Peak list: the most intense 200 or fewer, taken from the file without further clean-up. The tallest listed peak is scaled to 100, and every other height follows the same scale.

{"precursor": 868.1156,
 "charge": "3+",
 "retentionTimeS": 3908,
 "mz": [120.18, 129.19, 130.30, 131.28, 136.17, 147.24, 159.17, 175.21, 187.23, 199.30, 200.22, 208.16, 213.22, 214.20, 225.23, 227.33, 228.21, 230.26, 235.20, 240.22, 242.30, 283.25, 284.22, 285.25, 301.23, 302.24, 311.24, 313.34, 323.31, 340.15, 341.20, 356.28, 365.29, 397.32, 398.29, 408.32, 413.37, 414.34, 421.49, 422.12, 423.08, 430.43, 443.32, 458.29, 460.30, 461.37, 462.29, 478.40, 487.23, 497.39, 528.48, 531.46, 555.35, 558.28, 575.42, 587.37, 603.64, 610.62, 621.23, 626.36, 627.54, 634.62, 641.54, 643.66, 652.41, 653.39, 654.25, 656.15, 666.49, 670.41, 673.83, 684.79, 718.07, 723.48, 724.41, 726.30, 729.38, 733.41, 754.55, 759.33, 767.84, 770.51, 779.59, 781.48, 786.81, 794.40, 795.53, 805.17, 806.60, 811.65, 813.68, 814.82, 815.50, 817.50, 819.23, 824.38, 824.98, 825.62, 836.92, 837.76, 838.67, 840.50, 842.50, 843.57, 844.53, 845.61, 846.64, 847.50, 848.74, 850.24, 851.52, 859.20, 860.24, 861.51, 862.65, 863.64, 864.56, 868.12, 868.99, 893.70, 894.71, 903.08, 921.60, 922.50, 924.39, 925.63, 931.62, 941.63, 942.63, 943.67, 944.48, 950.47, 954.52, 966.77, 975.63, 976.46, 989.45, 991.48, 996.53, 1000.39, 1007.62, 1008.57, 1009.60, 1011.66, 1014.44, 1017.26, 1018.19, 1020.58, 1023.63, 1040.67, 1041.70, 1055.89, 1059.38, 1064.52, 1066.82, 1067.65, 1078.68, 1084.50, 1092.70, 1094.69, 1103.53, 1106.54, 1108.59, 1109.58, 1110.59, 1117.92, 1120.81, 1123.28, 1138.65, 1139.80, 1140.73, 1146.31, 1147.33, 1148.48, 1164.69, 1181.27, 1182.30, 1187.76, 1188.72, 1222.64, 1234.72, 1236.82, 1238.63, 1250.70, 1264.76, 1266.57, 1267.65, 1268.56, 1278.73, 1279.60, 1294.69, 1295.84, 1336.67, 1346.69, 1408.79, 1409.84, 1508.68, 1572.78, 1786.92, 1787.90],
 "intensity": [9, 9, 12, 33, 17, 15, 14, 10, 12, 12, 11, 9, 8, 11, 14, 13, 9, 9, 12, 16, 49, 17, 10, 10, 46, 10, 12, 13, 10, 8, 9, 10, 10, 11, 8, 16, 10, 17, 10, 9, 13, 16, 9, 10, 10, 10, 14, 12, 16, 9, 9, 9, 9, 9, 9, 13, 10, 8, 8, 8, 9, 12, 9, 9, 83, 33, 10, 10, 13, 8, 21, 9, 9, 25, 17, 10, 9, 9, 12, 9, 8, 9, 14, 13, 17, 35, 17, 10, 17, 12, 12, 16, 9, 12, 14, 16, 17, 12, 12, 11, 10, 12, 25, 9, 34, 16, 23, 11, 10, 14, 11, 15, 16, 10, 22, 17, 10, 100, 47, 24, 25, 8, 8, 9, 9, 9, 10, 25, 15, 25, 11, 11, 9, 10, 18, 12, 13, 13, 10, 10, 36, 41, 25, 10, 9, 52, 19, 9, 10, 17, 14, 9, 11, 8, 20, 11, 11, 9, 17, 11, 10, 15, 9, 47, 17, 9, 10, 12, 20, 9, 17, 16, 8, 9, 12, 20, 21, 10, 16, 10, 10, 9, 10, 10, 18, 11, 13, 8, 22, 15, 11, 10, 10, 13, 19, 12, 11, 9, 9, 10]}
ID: LQAGTVFVNTYNK[Carbamidomethyl]TDVAAPFGGFK
Confidence: strong, 90%
PTMs: carbamidomethylation on K13; Mass error: +0.9 ppm; Bonds covered: 16 of 23; Measured neutral mass: 2601.325 Da
Matched peaks:
mz,ion
147.24,y1
408.32,y4
555.35,y5
652.41,y6
723.48,y7
794.40,y8
1008.57,y10
1109.58,y11
1294.69,y12
1408.79,y13
1786.92,y16
943.67,y17 2+
1017.26,y18 2+
1066.82,y19 2+
1181.27,y22 2+
242.30,b2
313.34,b3
129.19,y1-H2O
225.23,b2-NH3
214.20,a2
120.18,F immonium
136.17,Y immonium
653.39,y6 iso1
795.53,y8 iso1
1009.60,y10 iso1
1110.59,y11 iso1
1295.84,y12 iso1
1409.84,y13 iso1
1787.90,y16 iso1

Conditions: In terms of species, the sample is from Homo sapiens. Proteins were digested with trypsin. Instrument used: Orbitrap Fusion. Fragmentation used: HCD. MS2 resolution: low (0.5 m/z tolerance).